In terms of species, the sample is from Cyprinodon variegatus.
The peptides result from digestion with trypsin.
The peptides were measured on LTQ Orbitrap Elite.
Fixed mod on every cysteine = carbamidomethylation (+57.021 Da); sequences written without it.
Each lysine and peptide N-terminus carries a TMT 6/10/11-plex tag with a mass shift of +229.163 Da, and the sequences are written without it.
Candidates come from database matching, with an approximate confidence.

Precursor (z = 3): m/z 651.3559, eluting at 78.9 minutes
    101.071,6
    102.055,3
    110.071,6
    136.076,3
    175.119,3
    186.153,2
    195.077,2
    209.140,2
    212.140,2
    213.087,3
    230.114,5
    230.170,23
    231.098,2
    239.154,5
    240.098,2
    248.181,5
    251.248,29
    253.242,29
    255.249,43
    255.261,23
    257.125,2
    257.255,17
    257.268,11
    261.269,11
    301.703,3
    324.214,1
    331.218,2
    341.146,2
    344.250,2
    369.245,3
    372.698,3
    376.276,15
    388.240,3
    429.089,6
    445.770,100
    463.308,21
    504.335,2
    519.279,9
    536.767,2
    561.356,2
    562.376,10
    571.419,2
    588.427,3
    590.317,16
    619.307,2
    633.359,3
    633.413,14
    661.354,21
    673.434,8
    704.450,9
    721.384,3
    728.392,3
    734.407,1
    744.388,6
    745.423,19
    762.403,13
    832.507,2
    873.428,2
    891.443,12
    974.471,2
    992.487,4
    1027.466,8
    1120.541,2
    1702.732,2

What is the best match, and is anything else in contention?
TGMAATETQQAAVSK
Posterior probability: 99%

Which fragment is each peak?
101.071,Imm-Q
102.055,Imm-E
230.170,whole tag
331.218,b1
376.276,y1
388.240,b2
463.308,y2
519.279,b3
562.376,y3
590.317,b4
633.359,a5
633.413,y4
661.354,b5
704.450,y5
734.407,a6
744.388,b6-H2O
762.403,b6
832.507,y6
873.428,b7-H2O
891.443,b7
992.487,b8
1120.541,b9